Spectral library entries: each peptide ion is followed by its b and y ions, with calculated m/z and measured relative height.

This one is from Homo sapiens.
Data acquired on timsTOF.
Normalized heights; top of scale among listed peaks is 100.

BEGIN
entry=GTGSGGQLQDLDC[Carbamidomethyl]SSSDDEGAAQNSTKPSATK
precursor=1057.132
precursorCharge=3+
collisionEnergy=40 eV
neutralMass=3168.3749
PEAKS
695.352; 100% <y14++>
545.231; 59% <b7>
786.374; 53% <b9>
1014.485; 49% <b11>
1020.942; 43% <y20++>
503.282; 42% <y5>
853.895; 39% <y17++>
933.500; 36% <y9>
897.411; 33% <y18++>
END

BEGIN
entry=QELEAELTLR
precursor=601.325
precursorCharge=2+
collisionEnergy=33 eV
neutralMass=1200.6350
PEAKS
702.414; 100% <y6>
631.377; 37% <y5>
831.457; 35% <y7>
944.541; 30% <y8>
502.335; 29% <y4>
1073.584; 23% <y9>
END

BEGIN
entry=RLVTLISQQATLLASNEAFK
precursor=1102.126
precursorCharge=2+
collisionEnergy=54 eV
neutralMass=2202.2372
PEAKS
294.181; 100% <y2>
494.261; 76% <y4>
992.541; 70% <y9>
911.567; 67% <b8>
608.304; 66% <y5>
783.509; 64% <b7>
696.477; 61% <b6>
270.192; 54% <b2>
1093.589; 47% <y10>
1508.916; 44% <b14>
1324.795; 39% <b12>
695.336; 35% <y6>
766.373; 26% <y7>
1211.711; 18% <b11>
365.218; 9% <y3>
1507.775; 9% <y14>
END

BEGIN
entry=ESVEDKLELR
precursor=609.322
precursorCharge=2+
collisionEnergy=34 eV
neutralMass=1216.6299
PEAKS
530.330; 100% <y4>
658.425; 88% <y5>
773.452; 81% <y6>
902.494; 73% <y7>
445.193; 45% <b4>
688.315; 38% <b6>
1088.595; 33% <y9>
288.203; 33% <y2>
417.246; 33% <y3>
1001.563; 24% <y8>
1043.526; 23% <b9>
930.441; 17% <b8>
801.399; 12% <b7>
END

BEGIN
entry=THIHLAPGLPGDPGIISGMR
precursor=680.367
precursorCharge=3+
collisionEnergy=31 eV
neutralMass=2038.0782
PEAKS
550.282; 100% <y11++>
415.731; 91% <y8++>
830.455; 84% <y8>
605.322; 77% <b12++>
719.380; 70% <y15++>
414.230; 66% <b8++>
450.213; 59% <y4>
827.452; 58% <b8>
733.403; 56% <y7>
602.341; 53% <b5>
1209.637; 50% <b12>
470.772; 48% <b9++>
563.297; 44% <y5>
676.381; 44% <y6>
1099.556; 36% <y11>
1002.504; 34% <y10>
940.536; 32% <b9>
489.257; 28% <b4>
945.482; 25% <y9>
519.298; 22% <b10++>
673.378; 16% <b6>
1094.611; 8% <b11>
END

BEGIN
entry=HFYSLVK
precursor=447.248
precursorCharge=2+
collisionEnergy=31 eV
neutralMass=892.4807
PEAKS
448.198; 100% <b3>
535.230; 76% <b4>
285.135; 69% <b2>
747.382; 67% <b6>
246.181; 51% <y2>
359.265; 37% <y3>
446.297; 34% <y4>
609.361; 34% <y5>
756.429; 19% <y6>
648.314; 18% <b5>
END

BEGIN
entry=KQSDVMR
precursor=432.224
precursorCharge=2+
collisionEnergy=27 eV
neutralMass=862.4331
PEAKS
735.345; 100% <y6>
607.287; 80% <y5>
405.228; 78% <y3>
459.220; 75% <b4>
306.159; 62% <y2>
520.255; 48% <y4>
689.329; 22% <b6>
END

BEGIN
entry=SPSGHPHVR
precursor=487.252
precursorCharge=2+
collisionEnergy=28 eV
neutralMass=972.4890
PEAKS
645.358; 100% <y5>
789.411; 98% <y7>
508.299; 95% <y4>
700.316; 82% <b7>
702.379; 79% <y6>
END

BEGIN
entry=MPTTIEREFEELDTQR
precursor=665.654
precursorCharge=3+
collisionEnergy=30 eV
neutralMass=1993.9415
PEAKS
553.271; 100% <b9++>
415.215; 94% <b7++>
958.466; 84% <b8>
829.424; 50% <b7>
519.252; 45% <y4>
1105.535; 44% <b9>
479.737; 43% <b8++>
890.421; 40% <y7>
303.178; 36% <y2>
1166.532; 34% <y9>
431.196; 24% <b4>
673.323; 21% <b6>
1037.490; 12% <y8>
END

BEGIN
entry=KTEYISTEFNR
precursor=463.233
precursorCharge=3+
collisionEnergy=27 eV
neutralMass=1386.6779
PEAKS
522.256; 100% <b4>
666.321; 73% <y5>
753.353; 66% <y6>
289.162; 62% <y2>
436.230; 49% <y3>
565.273; 34% <y4>
359.193; 31% <b3>
END

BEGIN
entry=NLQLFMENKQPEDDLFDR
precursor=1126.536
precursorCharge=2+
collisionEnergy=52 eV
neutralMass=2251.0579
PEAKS
1006.448; 100% <y8>
550.298; 59% <y4>
469.277; 55% <b4>
1246.625; 44% <b10>
780.352; 42% <y6>
356.193; 41% <b3>
665.325; 39% <y5>
1134.506; 32% <y9>
END

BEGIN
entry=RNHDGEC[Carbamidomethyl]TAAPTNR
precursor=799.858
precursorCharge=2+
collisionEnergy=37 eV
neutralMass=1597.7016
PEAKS
1112.454; 100% <b10>
730.384; 81% <y7>
523.237; 67% <b4>
709.301; 65% <b6>
558.299; 50% <y5>
1328.565; 23% <y12>
END

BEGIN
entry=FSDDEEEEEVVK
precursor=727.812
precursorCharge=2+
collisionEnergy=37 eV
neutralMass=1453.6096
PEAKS
732.377; 100% <y6>
990.463; 95% <y8>
981.332; 80% <b8>
861.420; 58% <y7>
1220.516; 34% <y10>
1105.490; 29% <y9>
1307.548; 14% <y11>
END